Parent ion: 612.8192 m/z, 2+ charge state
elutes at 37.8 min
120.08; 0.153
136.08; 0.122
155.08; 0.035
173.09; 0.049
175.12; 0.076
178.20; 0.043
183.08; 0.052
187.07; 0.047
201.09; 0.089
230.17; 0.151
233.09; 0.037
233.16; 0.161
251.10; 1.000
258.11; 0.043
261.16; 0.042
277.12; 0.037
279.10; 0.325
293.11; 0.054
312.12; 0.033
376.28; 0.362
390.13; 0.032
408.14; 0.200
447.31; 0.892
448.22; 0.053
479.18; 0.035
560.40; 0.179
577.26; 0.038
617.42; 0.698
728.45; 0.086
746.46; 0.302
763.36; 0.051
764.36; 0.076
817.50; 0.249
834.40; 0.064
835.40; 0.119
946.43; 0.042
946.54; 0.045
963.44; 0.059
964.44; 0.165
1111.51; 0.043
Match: DYEAEGIAK(+229.16)
Confidence: 99%
Calculated mass: 1223.6237 Da
Precursor error: +0.1 ppm
Explained intensity: 79%
Bond coverage: 7 of 8
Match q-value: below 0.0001
Source protein: Methylcrotonoyl-CoA carboxylase beta chain, mitochondrial (Mccc2, Q3ULD5)
Observed mass: 1223.624 Da
Stretches of unproven order: D1-Y2
Identified fragments: a2+ = 251.10, y2+ = 447.31, y4+ = 617.42, y1+ = 376.28, b2+ = 279.10, y5+ = 746.46, y6+ = 817.50, b3+ = 408.14, y3+ = 560.40, intact tag = 230.17, imm Y = 136.08, internal-EA = 201.09, y5-H2O+ = 728.45, internal-YE = 293.11, internal-EA-H2O = 183.08, internal-EA-CO = 173.09, internal-EG = 187.07, y7+ = 946.54, internal-AEG = 258.11, b4+ = 479.18, b3-H2O+ = 390.13

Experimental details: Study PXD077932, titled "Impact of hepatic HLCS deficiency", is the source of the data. The biological source of the sample is Mus musculus. Conditions of this sample: run type: fraction series; material: liver; genotype: Hlcs floxed; time: 24 h fasted; tmt mix: eGFP-injected control and iCre-injected Hlcs liver knockout; fraction: 14. The peptides result from digestion with trypsin. Peptides were fragmented with HCD and the spectra were recorded on Orbitrap Fusion Lumos.